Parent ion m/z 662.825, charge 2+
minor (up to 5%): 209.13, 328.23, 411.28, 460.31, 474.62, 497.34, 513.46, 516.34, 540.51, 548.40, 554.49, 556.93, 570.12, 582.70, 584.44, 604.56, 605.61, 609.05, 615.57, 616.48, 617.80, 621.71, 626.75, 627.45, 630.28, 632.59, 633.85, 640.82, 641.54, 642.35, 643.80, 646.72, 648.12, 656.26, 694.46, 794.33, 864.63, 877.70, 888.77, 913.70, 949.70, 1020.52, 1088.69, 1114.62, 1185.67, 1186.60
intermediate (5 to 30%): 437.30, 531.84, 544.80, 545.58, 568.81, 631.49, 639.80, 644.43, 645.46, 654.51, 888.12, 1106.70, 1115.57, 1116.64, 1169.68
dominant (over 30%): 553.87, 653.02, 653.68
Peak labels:
437.30  y4
631.49  y6 +GH
794.33  y7 +Y
1106.70  y10 +PNT
553.87  y10++
694.46  b6
1169.68  b11
209.13  y2-H2O
1088.69  y10-H2O
544.80  y10-H2O++
653.68  precursor-H2O++
632.59  y6 isotope
Peptide: AFPNTYGHPLAH
Posterior probability: 0.98
Chemical formula: C62H85N17O16 | Monoisotopic mass: 1323.6360 Da | Matched intensity: 47% | Bond coverage: 5 of 11 | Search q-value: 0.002 | Neutral mass: 1323.635 Da | Residues whose order the peaks leave open: A1-F2, P3-T5, G7-H8, P9-A11

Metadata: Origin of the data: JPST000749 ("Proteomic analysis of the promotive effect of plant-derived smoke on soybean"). Sample details: organism: Glycine max (soybean). The sample was digested using trypsin. Data acquired on LTQ Orbitrap. Fragments were measured at unit resolution, so match them within 0.5 m/z.